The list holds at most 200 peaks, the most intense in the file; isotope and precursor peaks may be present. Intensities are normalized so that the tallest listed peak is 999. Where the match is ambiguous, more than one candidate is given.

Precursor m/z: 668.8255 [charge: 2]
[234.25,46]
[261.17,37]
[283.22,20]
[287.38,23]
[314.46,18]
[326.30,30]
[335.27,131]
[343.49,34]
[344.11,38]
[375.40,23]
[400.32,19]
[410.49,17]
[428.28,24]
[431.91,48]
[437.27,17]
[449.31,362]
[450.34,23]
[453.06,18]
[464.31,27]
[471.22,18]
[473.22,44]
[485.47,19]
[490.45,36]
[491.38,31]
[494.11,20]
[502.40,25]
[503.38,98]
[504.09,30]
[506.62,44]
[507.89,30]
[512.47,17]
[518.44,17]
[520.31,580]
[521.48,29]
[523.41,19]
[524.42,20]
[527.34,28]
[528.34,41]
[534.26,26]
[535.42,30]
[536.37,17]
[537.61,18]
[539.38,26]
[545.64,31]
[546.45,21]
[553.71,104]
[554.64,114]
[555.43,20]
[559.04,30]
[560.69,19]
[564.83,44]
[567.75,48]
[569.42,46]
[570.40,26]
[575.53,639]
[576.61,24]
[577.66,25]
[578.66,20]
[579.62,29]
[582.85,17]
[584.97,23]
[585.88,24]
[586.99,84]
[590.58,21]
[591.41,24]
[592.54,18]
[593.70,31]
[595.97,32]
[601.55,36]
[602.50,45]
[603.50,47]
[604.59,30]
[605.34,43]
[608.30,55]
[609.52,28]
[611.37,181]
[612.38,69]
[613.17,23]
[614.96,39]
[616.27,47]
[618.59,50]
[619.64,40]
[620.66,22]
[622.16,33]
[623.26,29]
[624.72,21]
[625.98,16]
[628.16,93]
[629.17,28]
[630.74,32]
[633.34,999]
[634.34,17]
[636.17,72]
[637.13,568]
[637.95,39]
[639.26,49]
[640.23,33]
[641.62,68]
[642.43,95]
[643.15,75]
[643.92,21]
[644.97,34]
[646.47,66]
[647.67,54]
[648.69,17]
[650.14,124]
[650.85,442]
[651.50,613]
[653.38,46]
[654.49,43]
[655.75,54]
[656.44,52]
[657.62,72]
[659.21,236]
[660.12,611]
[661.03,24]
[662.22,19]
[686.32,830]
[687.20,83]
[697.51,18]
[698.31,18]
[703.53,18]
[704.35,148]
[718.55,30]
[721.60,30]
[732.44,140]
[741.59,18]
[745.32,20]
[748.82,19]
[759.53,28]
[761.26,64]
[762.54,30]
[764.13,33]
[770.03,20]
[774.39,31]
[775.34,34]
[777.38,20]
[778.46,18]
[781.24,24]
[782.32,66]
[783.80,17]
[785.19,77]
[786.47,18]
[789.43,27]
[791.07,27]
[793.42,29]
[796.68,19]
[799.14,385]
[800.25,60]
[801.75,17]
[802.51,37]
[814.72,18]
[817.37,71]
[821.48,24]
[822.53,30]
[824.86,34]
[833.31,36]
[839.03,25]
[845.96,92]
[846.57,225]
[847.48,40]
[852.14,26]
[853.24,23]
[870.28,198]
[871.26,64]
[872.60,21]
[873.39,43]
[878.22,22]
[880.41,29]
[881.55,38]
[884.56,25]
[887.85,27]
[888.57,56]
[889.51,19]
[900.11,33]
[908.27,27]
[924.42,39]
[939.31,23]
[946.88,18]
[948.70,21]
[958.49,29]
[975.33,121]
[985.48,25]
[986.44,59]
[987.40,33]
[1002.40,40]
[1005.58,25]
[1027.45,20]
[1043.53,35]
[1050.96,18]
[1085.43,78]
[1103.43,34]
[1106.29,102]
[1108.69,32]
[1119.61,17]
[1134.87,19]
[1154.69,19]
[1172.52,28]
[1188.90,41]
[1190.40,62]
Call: ETMENVLANTSK, 99%
Formula: C54H93N15O22S; Precursor error: +1.8 ppm; Matched intensity: 33%; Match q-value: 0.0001; Precursor neutral mass: 1335.636 Da
Matched peaks: y6 (633.34) | b6-H2O (686.32) | parent-H2O^2 (660.12) | y5 (520.31) | y4 (449.31) | y8 (846.57) | b6 (704.35) | y7 (732.44) | y3 (335.27) | y10^2 (553.71) | b6-H2O iso1 (687.20) | b7 (817.37) | y2 (234.25) | b4-H2O (473.22) | b5 (605.34) | y8 iso1 (847.48) | b9 (1002.40) | y5 iso1 (521.48) | b11-H2O (1172.52) | b9-NH3 (985.48) | y4 iso1 (450.34) | y6 iso1 (634.34)

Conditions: The study's record names Bathymodiolus thermophilus and Bathymodiolus azoricus. Digestion: trypsin. The fragment scans are low resolution (about ±0.5 m/z).